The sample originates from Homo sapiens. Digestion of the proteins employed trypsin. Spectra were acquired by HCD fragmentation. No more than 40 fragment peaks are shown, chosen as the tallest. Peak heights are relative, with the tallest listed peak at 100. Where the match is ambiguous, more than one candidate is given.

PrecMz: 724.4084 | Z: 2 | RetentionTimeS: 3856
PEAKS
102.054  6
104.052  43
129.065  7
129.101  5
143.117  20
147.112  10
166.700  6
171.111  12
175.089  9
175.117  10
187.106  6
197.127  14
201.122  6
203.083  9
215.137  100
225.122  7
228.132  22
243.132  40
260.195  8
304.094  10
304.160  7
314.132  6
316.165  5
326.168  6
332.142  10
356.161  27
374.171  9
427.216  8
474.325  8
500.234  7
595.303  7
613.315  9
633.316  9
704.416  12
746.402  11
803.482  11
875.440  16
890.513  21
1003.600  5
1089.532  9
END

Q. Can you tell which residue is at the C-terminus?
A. Lysine (K)

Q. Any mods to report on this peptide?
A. No, none.

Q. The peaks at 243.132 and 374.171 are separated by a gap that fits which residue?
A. A gap of 131.039 fits methionine (M), residue mass 131.040.

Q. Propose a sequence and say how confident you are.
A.
1. EIMALSVTETLIK (almost certain, 99%)

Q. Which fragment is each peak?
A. 102.054 [a1], 104.052 [imm(M)], 129.101 [y1-H2O], 147.112 [y1], 175.089 [internal MA-CO], 187.106 [internal SV], 201.122 [internal LS], 203.083 [internal MA], 215.137 [a2], 225.122 [b2-H2O], 243.132 [b2], 260.195 [y2], 314.132 [internal TET-H2O], 316.165 [internal IMA], 332.142 [internal TET], 356.161 [b3-H2O], 374.171 [b3], 474.325 [y4], 704.416 [y6], 803.482 [y7], 890.513 [y8], 1003.600 [y9]

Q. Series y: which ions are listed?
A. y1, y2, y4, y6, y7, y8 and y9.

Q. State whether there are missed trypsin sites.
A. None were missed.

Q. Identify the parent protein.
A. Rho GTPase-activating protein 10 (ARHGAP10, A1A4S6), residues 102 to 114.